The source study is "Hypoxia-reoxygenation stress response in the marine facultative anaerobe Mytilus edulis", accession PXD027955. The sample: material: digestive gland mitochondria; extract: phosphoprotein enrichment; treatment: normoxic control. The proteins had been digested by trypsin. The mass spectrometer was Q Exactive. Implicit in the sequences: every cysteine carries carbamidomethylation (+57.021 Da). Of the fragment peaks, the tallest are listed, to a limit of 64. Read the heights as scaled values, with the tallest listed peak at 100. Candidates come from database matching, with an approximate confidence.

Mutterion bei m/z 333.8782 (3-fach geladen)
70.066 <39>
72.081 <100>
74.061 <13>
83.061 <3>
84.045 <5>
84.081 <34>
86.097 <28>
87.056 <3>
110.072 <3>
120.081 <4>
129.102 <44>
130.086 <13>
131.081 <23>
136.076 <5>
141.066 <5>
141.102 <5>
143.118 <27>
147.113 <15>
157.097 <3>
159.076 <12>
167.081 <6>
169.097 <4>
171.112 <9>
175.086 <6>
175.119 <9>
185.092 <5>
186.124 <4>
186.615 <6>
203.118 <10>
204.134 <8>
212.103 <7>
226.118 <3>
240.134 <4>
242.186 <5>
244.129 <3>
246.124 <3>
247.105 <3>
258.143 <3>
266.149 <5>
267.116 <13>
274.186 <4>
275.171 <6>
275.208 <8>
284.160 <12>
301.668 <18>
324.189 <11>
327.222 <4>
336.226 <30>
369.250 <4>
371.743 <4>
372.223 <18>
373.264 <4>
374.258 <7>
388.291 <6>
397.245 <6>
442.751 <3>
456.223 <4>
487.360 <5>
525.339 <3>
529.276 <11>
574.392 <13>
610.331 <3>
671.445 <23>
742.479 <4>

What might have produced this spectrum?
VASAPSVIKK
Estimated confidence: secure

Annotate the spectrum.
imm. P: 70.066
imm. V: 72.081
y1++: 74.061
imm. K-NH3: 84.081
imm. L/I: 86.097
y1-H2O: 129.102
y1-NH3: 130.086
internal-AS-CO: 131.081
internal-AS-H2O: 141.066
internal-AP-CO: 141.102
a2: 143.118
y1: 147.113
internal-PS-CO: 157.097
internal-AS: 159.076
internal-PS-H2O: 167.081
internal-AP: 169.097
b2: 171.112
internal-PS: 185.092
b3-H2O: 240.134
internal-IK: 242.186
b3: 258.143
internal-PSV-H2O: 266.149
y2: 275.208
internal-PSV: 284.160
y6-H2O++: 327.222
y6++: 336.226
y7++: 371.743
y3: 388.291
internal-PSVI: 397.245
y4: 487.360
internal-PSVIK: 525.339
y5: 574.392
y6: 671.445
y7: 742.479

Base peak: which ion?
The signal at m/z 72.081 is annotated imm. V: the immonium ion of valine.

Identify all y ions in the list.
y1, y2, y3, y4, y5, y6 and y7.

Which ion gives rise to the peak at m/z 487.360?
The ion y4 accounts for m/z 487.360: the last 4 residues (VIKK), charge 1+.

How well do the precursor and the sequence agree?
Calculated m/z 333.8781 implies an error of +0.3 ppm.